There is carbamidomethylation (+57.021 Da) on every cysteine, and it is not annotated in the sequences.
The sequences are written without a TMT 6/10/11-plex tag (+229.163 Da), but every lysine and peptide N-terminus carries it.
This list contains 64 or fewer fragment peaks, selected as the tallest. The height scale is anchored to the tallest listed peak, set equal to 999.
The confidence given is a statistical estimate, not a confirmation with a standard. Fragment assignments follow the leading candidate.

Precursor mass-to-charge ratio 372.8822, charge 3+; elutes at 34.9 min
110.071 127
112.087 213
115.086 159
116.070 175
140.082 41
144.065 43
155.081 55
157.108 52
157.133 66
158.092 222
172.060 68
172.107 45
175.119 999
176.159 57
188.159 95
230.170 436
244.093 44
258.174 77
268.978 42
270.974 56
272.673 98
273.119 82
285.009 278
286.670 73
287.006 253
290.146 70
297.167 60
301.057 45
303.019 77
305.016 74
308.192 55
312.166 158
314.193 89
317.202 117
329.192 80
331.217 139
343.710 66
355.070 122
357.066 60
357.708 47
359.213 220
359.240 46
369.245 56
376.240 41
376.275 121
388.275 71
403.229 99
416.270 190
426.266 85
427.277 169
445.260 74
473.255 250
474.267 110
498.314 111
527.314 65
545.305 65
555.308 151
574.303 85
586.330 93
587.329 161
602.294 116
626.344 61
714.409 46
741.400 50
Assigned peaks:
175.119	y1+ +R
290.146	y2+ +D
403.229	y3+ +L
474.267	y4+ +A
545.305	y5+ +A
286.670	b3++ +RGQ[+0.9840]
714.409	b5+ +AA
357.708	b5++
157.108	y1-H2O+
158.092	y1-NH3+
273.119	y2-NH3+
426.266	b2-NH3+
555.308	b3-NH3+
626.344	b4-NH3+
112.087	imm. R-NH3
230.170	intact tag
Proposed peptide: RGQ[+0.9840]AALDR
Confidence: 90%
Modifications: deamidation on Q3 | Precursor mass error: -0.2 ppm | Matched intensity: 37% | Bonds covered: 5 of 7 | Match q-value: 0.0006 | Source protein: Large ribosomal subunit protein uL13 (RPL13A, P40429) | Precursor neutral mass: 1115.625 Da | Order not fixed by the main ion series: R1-Q3

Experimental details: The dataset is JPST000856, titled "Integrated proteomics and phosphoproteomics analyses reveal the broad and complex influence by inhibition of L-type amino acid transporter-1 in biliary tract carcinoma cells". Derived from Homo sapiens. Conditions of this sample: strain: KKU-213; material: biliary tract cancer cells; extract: whole proteome. Digested with trypsin. Instrument | Q Exactive.